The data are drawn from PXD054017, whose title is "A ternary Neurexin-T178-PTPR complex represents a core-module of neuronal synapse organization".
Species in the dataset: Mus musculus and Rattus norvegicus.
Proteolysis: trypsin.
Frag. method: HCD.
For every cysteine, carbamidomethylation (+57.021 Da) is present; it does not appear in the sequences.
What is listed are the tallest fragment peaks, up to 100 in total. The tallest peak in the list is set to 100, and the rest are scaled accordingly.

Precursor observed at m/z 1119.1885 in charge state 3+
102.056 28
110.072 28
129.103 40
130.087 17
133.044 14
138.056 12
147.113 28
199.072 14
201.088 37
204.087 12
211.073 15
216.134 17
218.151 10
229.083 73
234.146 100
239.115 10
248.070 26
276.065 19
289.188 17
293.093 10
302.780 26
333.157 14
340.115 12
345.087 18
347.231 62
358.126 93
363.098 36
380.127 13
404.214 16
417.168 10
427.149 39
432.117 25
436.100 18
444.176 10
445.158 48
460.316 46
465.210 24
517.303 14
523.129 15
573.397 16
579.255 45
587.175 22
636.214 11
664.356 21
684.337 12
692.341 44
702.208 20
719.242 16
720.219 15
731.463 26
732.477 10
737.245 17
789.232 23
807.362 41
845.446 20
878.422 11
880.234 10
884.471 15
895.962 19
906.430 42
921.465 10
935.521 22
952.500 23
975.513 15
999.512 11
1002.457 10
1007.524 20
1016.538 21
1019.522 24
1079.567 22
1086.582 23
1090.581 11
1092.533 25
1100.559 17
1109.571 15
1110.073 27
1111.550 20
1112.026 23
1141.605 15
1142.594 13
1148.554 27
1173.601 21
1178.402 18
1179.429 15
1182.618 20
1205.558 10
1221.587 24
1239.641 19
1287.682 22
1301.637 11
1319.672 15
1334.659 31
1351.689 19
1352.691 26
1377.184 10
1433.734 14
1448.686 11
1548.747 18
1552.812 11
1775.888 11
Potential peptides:
  (fo)-EAESCDCLQGFQLTHSLGGGTGSGM(ox)GTLLISK (0.40)
Fragment matches: 234.146 -> y2+, 358.126 -> b3+, 229.083 -> b2+, 347.231 -> y3+, 445.158 -> b4+, 460.316 -> y4+, 129.103 -> y1-H2O+, 427.149 -> b4-H2O+, 201.088 -> a2+, 363.098 -> internal-SCD, 1334.659 -> y15-NH3+, 102.056 -> imm(E), 110.072 -> imm(H), 147.113 -> y1+, 1110.073 -> y23-NH3++ isotope, 731.463 -> y7+, 1352.691 -> y15+ isotope, 935.521 -> y9+, 587.175 -> b5-H2O+, 1079.567 -> y11+, 1173.601 -> y24-NH3++, 1007.524 -> y21-NH3++, 702.208 -> b6-H2O+, 1351.689 -> y15+, 1178.402 -> b10+, 345.087 -> internal-SCD-H2O, 216.134 -> y2-H2O+, 130.087 -> y1-NH3+, 573.397 -> y5+, 720.219 -> b6+, 523.129 -> internal-SCDC, 211.073 -> b2-H2O+, 1109.571 -> y23-NH3++, 133.044 -> imm(C(cam)), 333.157 -> internal-QGF, 340.115 -> b3-H2O+, 880.234 -> b7+